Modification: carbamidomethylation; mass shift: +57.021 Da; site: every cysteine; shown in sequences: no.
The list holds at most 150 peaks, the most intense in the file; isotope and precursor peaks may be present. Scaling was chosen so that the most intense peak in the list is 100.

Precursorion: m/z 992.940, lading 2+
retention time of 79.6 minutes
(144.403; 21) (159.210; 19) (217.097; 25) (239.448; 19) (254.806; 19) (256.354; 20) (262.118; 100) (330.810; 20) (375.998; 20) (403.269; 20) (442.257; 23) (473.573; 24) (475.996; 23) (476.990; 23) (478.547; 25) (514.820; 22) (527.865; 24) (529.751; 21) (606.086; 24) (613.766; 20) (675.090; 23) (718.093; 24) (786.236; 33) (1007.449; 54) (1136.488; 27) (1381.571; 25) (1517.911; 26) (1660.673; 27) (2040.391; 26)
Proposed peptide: FNLTQNMEGDNSQVEMK (0.90)
Calculated mass: 1983.8666 Da
Matched intensity: 26%
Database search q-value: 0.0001
Protein match: Transferrin receptor protein 1 (LOC115573414, A0A671UJZ8)
Protein positions: 22-38
Taxon: Sparus aurata
Stretches of unproven order: F1-N2, L3-Q5, N6-M7, G9-K17
Fragment ions:
1007.45 → y9
1136.49 → y10
1381.57 → y12
262.12 → b2

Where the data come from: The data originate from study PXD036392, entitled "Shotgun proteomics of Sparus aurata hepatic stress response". The origin of the sample is Sparus aurata. Enzymatic digestion was performed using trypsin. Instrument = Q Exactive.